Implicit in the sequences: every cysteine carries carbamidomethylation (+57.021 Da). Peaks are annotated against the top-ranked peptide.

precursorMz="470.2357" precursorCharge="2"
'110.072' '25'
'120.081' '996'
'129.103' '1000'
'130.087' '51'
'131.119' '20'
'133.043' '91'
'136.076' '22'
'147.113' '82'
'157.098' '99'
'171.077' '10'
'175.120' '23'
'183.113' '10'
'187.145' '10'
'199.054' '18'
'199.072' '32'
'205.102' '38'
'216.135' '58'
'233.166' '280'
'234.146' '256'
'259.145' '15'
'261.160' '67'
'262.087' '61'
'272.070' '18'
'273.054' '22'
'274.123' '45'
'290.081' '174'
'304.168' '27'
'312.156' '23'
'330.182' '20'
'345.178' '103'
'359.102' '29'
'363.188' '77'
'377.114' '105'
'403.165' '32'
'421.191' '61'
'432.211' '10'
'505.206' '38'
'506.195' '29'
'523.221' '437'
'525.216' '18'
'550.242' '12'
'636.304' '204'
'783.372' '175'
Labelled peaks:
120.081  Imm-F
129.103  a2+
130.087  y1-NH3+
133.043  Imm-C(cam)
147.113  y1+
157.098  b2+
216.135  y2-H2O+
233.166  int(FI-CO)
234.146  y2+
261.160  int(FI)
262.087  int(CE-CO)
272.070  int(CE-H2O)
274.123  int(IC)
290.081  int(CE)
304.168  b3+
345.178  y3-H2O+
359.102  int(CES-H2O)
363.188  y3+
377.114  int(CES)
403.165  int(ICE)
421.191  int(FIC)
505.206  y4-H2O+
506.195  y4-NH3+
523.221  y4+
636.304  y5+
783.372  y6+
Candidates: {"GVFICESK": 0.99}
Modifications: only the fixed ones
Calculated monoisotopic mass: 938.4532 Da
Backbone bonds with an ion: 6 of 7
Precursor neutral mass: 938.457 Da
Order taken from the database: G1-V2

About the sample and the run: Proteins were digested with trypsin. Run on Q Exactive.